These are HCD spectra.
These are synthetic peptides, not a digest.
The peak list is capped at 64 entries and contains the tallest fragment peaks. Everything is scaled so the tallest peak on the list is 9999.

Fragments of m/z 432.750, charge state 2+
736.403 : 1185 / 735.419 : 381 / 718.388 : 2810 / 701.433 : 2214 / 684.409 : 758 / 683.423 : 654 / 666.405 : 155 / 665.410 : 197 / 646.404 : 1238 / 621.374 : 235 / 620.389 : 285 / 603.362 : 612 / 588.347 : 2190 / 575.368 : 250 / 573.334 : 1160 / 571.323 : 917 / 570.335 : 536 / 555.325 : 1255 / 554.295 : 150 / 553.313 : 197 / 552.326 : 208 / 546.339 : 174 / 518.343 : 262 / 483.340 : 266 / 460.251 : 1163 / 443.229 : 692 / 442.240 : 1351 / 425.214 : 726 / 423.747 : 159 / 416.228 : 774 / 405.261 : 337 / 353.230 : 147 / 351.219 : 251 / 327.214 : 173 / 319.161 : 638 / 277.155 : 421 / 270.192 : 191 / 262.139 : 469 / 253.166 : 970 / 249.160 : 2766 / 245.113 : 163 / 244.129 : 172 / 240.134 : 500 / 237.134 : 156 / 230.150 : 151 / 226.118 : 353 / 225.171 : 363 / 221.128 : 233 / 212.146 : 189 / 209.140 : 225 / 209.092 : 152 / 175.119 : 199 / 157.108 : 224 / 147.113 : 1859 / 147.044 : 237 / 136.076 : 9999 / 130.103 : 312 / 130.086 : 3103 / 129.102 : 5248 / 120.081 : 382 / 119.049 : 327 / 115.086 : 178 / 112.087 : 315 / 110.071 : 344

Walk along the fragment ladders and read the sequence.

The neutral mass of the precursor (m/z 432.750, 2+) is 863.485 Da.

Starting from water plus a proton (19.018), the y series reads from the C-terminus:
y1 147.113: +128.095 = K
y2 262.139: +115.026 = D
y3 319.161: +57.022 = G
y5 588.347: +269.186 = possibly L/I + R
y6 701.433: +113.086 = L/I
Last y -> MH+ (whole peptide): 163.06 = Y

The b series is read from the N-terminus and starts from a proton (1.007):
b2 277.155: +276.148 = possibly L/I + Y
b4 546.339: +269.184 = possibly L/I + R
b5 603.362: +57.023 = G
b6 718.388: +115.026 = D
End of the b ladder to MH+ - H2O: 128.09 = K

So far the sequence reads YL(269.184 Da)GDK, with masses in place of the unread parts. L is written for L/I.

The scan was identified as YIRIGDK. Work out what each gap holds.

269.184 Da is RI, whose residues add up to 269.185.
Total: 863.487 Da calculated, 863.485 Da from the precursor.

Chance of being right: 0.95
Fragment ions:
immonium Y	136.076
y(1)-18	129.102
y(1)-17	130.086
b(6)	718.388
a(2)	249.160
y(6)	701.433
y(5)	588.347
y(1)	147.113
int RIGD	442.240
y(5)-17	571.323
b(3)-17	416.228
y(6)-17	684.409
y(6)-18	683.423
y(3)	319.161
b(5)	603.362
y(5)-18	570.335
y(2)	262.139
b(2)	277.155
a(3)	405.261
immonium R-17	112.087
a(4)	518.343
y(6)(2+)	351.219
a(5)	575.368
int IR	270.192
b(4)	546.339
int RIG	327.214
y(2)-18	244.129
y(2)-17	245.113
precursor-18(2+)	423.747